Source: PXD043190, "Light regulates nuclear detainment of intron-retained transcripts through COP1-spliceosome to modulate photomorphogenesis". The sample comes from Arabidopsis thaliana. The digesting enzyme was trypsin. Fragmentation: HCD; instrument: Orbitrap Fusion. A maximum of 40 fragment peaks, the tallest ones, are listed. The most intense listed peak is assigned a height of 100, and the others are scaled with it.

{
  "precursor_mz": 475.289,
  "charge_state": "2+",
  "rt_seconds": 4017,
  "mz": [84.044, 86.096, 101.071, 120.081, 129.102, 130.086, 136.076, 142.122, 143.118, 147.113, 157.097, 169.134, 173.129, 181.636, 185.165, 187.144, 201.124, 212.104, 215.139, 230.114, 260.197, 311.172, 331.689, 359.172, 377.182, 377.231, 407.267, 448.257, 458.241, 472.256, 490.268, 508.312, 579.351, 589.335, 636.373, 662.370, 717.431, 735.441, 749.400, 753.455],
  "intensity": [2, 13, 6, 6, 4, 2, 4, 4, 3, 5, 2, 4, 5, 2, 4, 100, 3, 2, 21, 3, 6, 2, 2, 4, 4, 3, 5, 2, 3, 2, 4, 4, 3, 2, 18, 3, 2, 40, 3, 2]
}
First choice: TIVGATFLK - almost certain
Modifications: none | Intensity explained: 78% | Bond coverage: 7 of 8 | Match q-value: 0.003 | Neutral mass: 948.563 Da
Matched peaks:
| m/z | ion |
|---|---|
| 86.096 | Imm-L/I |
| 120.081 | Imm-F |
| 129.102 | y1-18 |
| 130.086 | y1-17 |
| 147.113 | y1 |
| 157.097 | int(VG) |
| 187.144 | a2 |
| 212.104 | int(GAT-18) |
| 215.139 | b2 |
| 230.114 | int(GAT) |
| 260.197 | y2 |
| 377.182 | int(GATF) |
| 407.267 | y3 |
| 508.312 | y4 |
| 579.351 | y5 |
| 636.373 | y6 |
| 717.431 | y7-18 |
| 735.441 | y7 |